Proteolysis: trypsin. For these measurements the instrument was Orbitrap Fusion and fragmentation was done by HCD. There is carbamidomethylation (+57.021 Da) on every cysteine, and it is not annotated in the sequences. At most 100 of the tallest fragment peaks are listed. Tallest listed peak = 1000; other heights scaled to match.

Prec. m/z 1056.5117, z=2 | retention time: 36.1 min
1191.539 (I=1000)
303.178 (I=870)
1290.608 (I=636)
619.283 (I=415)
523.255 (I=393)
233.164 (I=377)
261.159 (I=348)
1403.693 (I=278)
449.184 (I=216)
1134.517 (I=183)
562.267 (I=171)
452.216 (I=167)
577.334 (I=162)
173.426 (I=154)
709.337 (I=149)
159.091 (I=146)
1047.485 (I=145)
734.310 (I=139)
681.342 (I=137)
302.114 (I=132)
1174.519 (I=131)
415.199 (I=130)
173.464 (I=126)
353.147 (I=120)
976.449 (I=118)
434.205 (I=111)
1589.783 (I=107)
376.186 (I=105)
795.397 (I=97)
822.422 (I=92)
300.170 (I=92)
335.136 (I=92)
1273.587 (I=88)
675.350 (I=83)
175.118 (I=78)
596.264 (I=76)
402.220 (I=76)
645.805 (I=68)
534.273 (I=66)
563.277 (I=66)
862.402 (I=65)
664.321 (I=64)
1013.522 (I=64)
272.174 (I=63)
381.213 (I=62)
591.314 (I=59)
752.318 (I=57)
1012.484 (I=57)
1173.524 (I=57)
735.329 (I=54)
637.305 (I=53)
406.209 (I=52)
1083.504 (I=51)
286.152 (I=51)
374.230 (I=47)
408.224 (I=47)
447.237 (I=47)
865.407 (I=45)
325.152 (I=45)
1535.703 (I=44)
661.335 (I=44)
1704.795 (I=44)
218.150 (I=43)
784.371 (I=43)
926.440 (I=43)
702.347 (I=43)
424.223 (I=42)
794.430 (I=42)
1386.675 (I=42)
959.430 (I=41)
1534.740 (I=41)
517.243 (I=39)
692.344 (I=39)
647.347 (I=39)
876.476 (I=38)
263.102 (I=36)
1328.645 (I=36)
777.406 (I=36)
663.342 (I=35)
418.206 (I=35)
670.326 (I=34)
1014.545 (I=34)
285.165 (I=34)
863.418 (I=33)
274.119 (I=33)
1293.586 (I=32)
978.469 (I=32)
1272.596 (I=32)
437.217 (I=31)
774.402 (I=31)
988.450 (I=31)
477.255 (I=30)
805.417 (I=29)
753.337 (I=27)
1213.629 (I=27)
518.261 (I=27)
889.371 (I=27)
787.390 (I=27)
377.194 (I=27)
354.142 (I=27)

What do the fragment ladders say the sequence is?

Neutral precursor mass: 2111.009 Da, from m/z 1056.5117 at charge 2+.

The y ladder begins at 19.018 (water plus a proton) and is read from the C-terminus:
y1 175.118: +156.100 = R
y2 303.178: +128.060 = Q
y3 418.206: +115.028 = D
y5 619.283: +201.077 = a gap (could be N + S, in either order)
y6 734.310: +115.027 = D
y7 862.402: +128.092 = K
y8 976.449: +114.047 = N
y9 1047.485: +71.036 = A
y10 1134.517: +87.032 = S
y11 1191.539: +57.022 = G
y12 1290.608: +99.069 = V
y13 1403.693: +113.085 = L/I
y14 1589.783: +186.090 = W
y15 1704.795: +115.012 = D
Last y ion to whole peptide (MH+): 407.22 = a gap that this step does not resolve

Here is the b series, read from the N-terminus and starting from a proton (1.007):
b2 261.159: +260.152 = a gap (could be F + L/I, in either order)
b3 408.224: +147.065 = F
b4 523.255: +115.031 = D
b5 709.337: +186.082 = W
b6 822.422: +113.085 = L/I

Putting the steps together: [260.152 Da]FDWLVGSANKD[201.077 Da]DQR. This is not a full sequence. L stands for leucine or isoleucine, which have the same mass.

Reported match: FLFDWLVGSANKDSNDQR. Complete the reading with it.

The gap of 260.152 is FL, calculated 260.152.
The gap of 201.077 is SN, calculated 201.075.
Total: 2111.007 Da calculated, 2111.009 Da from the precursor.

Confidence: 99%
What each peak is: 175.118 = y1; 303.178 = y2; 418.206 = y3; 619.283 = y5; 734.310 = y6; 862.402 = y7; 976.449 = y8; 1047.485 = y9; 1134.517 = y10; 1191.539 = y11; 596.264 = y11(2+); 1290.608 = y12; 645.805 = y12(2+); 1403.693 = y13; 702.347 = y13(2+); 1589.783 = y14; 795.397 = y14(2+); 1704.795 = y15; 926.440 = y16(2+); 261.159 = b2; 408.224 = b3; 523.255 = b4; 709.337 = b5; 822.422 = b6; 286.152 = y2-NH3; 959.430 = y8-NH3; 1173.524 = y11-H2O; 1174.519 = y11-NH3; 1272.596 = y12-H2O; 1273.587 = y12-NH3; 1386.675 = y13-NH3; 681.342 = b12-NH3(2+); 233.164 = a2; 794.430 = a6; 263.102 = FD internal; 272.174 = WL-CO internal; 274.119 = DW-CO internal; 300.170 = WL internal; 302.114 = DW internal; 376.186 = LFD internal; 415.199 = DWL internal; 449.184 = FDW internal; 562.267 = LFDW internal; 159.091 = Imm-W